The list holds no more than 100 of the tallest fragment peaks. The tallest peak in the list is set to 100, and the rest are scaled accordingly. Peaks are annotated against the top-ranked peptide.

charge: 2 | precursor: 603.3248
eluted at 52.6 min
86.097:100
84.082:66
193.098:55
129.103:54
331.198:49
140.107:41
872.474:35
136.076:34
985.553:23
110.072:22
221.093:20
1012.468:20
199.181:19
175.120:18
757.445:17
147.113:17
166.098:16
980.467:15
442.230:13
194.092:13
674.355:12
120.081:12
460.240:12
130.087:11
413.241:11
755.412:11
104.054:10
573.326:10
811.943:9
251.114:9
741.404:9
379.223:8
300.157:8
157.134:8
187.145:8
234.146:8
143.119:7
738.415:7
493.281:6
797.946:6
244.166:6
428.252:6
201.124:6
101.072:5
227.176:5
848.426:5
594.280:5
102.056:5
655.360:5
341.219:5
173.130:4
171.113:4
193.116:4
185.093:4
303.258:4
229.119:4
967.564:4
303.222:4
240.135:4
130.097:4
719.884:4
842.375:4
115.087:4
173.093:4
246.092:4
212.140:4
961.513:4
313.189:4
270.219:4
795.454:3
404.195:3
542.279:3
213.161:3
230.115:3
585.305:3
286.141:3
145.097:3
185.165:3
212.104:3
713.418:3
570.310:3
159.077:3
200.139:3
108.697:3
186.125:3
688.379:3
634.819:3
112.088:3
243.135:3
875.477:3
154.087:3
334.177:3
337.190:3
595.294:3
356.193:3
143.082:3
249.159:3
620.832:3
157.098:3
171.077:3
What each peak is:
y1	147.113
y2	234.146
y3	331.198
y4	460.240
y5	573.326
y6	757.445
y6 2+	379.223
y7	872.474
y8	985.553
y8 2+	493.281
b2	221.093
b3	334.177
y1-H2O	129.103
y1-NH3	130.087
y3-H2O	313.189
y4-H2O	442.230
a2	193.098
int PS-CO	157.098
int PS	185.093
int LD-CO	201.124
int LD	229.119
int LE	243.135
int DK(prop)	300.157
int LDK(prop)	413.241
Imm-K-NH3	84.082
Imm-L/I	86.097
Imm-E	102.056
Imm-Y	136.076
Best match: GYLDK(prop)LEPSK
How sure: strong, 90%
Modifications: propionylation on K5; Chemical formula: C55H88N12O18; Theoretical neutral mass: 1204.6340 Da; Precursor mass error: +0.9 ppm; Intensity explained: 56%; Bond coverage: 8 of 9; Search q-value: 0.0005; Protein's organism: Homo sapiens

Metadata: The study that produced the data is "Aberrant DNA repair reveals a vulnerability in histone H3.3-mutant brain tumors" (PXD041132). The sample derives from Homo sapiens. Experimental condition: strain: U2OS; material: cells (histone gel bands from total extract). The peptides result from digestion with trypsin. Spectra were acquired by HCD fragmentation; the instrument was Q Exactive HF.